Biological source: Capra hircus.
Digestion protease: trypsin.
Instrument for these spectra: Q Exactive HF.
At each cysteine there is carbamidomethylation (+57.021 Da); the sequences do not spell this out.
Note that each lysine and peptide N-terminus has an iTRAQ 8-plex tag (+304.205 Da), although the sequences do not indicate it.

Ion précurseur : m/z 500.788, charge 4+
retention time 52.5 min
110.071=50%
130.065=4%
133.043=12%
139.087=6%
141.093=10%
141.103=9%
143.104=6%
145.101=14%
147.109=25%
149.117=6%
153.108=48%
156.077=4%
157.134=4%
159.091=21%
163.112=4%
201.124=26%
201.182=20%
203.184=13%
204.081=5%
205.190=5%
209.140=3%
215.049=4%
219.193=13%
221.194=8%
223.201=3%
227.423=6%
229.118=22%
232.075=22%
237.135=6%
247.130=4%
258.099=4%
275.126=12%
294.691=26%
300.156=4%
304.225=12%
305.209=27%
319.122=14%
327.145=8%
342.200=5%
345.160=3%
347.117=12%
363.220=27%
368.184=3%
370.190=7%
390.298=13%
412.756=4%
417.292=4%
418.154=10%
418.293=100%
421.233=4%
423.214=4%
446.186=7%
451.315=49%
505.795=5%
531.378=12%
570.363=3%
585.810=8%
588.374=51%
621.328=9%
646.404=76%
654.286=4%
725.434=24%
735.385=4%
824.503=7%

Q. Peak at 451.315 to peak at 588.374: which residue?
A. The observed gap, 137.059, agrees with the residue mass of histidine (H), 137.059.

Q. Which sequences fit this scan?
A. LLDIACWVHHK
Posterior probability: 99%

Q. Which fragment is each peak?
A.
- immonium H, 110.071
- immonium C(cam), 133.043
- immonium W, 159.091
- internal-LD-28, 201.124
- internal-AC-28, 204.081
- internal-VH-28, 209.140
- internal-LD, 229.118
- internal-AC, 232.075
- internal-VH, 237.135
- internal-HH-28, 247.130
- internal-HH, 275.126
- y2^2, 294.691
- internal-DIA, 300.156
- tag ion, 305.209
- internal-CW-28, 319.122
- internal-LDI, 342.200
- internal-IAC, 345.160
- internal-CW, 347.117
- y3^2, 363.220
- a1, 390.298
- y4^2, 412.756
- internal-ACW, 418.154
- b1, 418.293
- internal-WVH, 423.214
- internal-CWV, 446.186
- y1, 451.315
- y5^2, 505.795
- b2, 531.378
- y2-18, 570.363
- y6^2, 585.810
- y2, 588.374
- y7^2, 621.328
- b3, 646.404
- y3, 725.434
- y9^2, 735.385
- y4, 824.503

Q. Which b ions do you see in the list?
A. b1, b2 and b3.